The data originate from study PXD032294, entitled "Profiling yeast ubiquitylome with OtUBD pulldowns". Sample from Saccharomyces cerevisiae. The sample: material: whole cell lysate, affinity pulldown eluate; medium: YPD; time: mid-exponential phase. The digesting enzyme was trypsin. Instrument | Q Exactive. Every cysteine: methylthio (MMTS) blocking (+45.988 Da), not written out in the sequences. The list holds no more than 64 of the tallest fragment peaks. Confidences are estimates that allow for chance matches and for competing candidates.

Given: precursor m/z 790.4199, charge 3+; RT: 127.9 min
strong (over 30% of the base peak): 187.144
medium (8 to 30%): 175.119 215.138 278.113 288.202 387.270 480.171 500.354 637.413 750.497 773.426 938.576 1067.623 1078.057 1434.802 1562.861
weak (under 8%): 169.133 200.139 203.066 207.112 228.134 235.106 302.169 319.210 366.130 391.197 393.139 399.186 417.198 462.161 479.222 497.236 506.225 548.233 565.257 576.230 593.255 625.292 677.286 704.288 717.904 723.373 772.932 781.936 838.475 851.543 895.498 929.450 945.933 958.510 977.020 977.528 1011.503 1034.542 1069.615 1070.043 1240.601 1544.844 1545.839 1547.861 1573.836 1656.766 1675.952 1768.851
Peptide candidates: unknown
Measured neutral mass: 2368.238 Da